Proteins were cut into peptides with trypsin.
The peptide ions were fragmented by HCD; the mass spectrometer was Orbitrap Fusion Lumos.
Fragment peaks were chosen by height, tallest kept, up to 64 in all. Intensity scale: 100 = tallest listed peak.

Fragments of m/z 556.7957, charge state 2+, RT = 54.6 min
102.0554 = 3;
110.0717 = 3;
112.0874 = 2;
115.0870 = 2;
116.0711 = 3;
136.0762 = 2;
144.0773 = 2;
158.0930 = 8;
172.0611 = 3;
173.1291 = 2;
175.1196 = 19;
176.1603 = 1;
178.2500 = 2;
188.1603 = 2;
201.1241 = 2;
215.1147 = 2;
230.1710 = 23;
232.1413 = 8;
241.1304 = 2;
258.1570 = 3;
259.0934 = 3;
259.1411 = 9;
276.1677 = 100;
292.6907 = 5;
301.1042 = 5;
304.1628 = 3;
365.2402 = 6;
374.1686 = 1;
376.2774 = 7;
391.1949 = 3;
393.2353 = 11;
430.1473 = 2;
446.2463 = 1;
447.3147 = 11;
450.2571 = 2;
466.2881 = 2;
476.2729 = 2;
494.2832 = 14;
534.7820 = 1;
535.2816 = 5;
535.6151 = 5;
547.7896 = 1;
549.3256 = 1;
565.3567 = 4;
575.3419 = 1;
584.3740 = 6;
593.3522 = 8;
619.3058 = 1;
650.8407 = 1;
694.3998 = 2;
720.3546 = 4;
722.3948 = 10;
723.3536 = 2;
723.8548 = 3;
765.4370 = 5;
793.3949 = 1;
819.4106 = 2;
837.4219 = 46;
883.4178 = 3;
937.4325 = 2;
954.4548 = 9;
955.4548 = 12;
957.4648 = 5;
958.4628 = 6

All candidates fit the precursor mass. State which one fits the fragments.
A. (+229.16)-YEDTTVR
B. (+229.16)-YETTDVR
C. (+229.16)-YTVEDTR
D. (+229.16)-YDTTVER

Selected: C, (+229.16)-YTVEDTR. Matched b and y fragment ions: 3 for A, 3 for B, 10 for C and 4 for D.

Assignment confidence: near certain
Annotated peaks: 276.1677 [y2], 837.4219 [b5], 230.1710 [cleaved tag], 175.1196 [y1], 494.2832 [b2], 393.2353 [b1], 722.3948 [b4], 259.1411 [y2-NH3], 593.3522 [b3], 158.0930 [y1-NH3], 365.2402 [a1], 720.3546 [y6], 565.3567 [a3], 102.0554 [imm(E)], 391.1949 [y3], 258.1570 [y2-H2O], 694.3998 [a4], 466.2881 [a2], 173.1291 [internal TV-CO], 201.1241 [internal TV], 112.0874 [imm(R-NH3)], 476.2729 [b2-H2O], 136.0762 [imm(Y)], 819.4106 [b5-H2O], 547.7896 [precursor-H2O++], 619.3058 [y5], 575.3419 [b3-H2O], 374.1686 [y3-NH3]